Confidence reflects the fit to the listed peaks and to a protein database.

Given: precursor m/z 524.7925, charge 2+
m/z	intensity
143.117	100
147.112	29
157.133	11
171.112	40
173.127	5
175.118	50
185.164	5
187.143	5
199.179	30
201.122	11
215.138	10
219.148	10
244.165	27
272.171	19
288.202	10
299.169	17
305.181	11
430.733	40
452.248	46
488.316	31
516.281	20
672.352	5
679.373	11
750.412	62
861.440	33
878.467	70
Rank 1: AVQANIFGTK
Conf.: firm
PTMs: none | Bonds covered: 6 of 9 | Neutral mass: 1047.570 Da | Residues the ladder does not order: A1-V2, N5-I6, G8-T9
Interpreted peaks: 143.117 = a2 | 878.467 = y8 | 750.412 = y7 | 452.248 = y4 | 430.733 = y8-H2O^2 | 171.112 = b2 | 861.440 = y8-NH3 | 147.112 = y1 | 516.281 = parent-NH3^2 | 299.169 = b3 | 305.181 = y3 | 679.373 = y6

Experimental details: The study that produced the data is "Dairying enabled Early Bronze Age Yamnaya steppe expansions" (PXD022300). Sample details: organism: Homo sapiens; material: dental calculus (ancient). Proteins were cut into peptides with trypsin. Instrument | Q Exactive HF.